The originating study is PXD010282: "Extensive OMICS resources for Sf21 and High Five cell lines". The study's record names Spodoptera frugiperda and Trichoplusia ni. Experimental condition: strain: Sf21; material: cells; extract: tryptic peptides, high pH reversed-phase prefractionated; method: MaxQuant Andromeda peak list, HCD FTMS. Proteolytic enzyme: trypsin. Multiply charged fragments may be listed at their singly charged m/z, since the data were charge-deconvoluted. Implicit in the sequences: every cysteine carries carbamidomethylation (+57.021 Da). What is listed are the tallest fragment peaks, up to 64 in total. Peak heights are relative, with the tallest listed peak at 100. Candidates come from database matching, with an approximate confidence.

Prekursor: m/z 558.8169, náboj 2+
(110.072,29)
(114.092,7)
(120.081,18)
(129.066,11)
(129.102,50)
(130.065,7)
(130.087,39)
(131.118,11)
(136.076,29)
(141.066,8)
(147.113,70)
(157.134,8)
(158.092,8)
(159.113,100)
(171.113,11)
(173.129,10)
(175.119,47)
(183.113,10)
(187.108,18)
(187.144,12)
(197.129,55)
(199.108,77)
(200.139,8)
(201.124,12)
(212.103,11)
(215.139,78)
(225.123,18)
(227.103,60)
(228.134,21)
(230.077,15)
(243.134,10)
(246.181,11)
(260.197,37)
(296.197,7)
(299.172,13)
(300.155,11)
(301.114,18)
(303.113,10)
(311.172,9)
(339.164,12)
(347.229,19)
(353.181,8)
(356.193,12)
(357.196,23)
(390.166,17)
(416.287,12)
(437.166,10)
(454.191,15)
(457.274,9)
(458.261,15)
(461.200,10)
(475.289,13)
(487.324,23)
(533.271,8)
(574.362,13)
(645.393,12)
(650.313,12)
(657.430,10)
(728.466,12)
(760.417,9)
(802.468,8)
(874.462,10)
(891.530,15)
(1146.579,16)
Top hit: SVQDTVNILK (99%)
PTMs: none | Theoretical neutral mass: 1115.6186 Da | Intensity explained: 26% | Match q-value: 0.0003 | From protein: Hepatocyte growth factor-regulated tyrosine kinase substrate (LOC118264612, A0A9R0F6H8) | Species: Spodoptera frugiperda | Stretches of unproven order: S1-V2, D4-V6, N7-I8
Peak assignments:
| m/z | ion |
|---|---|
| 129.10 | y1-H2O |
| 130.09 | y1-NH3 |
| 147.11 | y1 |
| 159.11 | a2 |
| 187.11 | b2 |
| 260.20 | y2 |
| 487.32 | y4 |
| 802.47 | y7 |